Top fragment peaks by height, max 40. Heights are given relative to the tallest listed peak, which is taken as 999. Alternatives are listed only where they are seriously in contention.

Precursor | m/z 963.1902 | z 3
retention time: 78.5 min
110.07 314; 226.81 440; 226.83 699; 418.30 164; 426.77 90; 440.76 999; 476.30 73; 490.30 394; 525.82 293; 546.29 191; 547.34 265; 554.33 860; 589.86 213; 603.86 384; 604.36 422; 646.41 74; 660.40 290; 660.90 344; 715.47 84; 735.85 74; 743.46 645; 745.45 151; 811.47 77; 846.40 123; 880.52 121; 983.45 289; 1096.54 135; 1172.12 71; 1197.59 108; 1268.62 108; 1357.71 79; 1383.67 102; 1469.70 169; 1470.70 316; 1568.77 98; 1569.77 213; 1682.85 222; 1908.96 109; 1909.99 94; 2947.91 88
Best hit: [+304.2071]-LEPVHVAGVLVSNATLHNADEIER (prob. 0.99)
Calculated monoisotopic mass: 2886.5524 Da | Precursor mass error: -1.3 ppm | Intensity explained: 69% | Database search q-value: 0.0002 | Precursor neutral mass: 2886.549 Da
Assignments: 546.29: y4; 846.40: y7; 983.45: y8; 1096.54: y9; 1197.59: y10; 1268.62: y11; 1469.70: y13; 1568.77: y14; 1908.96: y18; 418.30: b1; 547.34: b2; 743.46: b4; 880.52: b5; 440.76: b5(2+); 490.30: b6(2+); 525.82: b7(2+); 554.33: b8(2+); 603.86: b9(2+); 660.40: b10(2+); 715.47: a4; 110.07: imm H; 604.36: b9(2+)+i; 660.90: b10(2+)+i

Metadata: Digested with trypsin. The mass spectrometer used for acquisition was Orbitrap Fusion Lumos.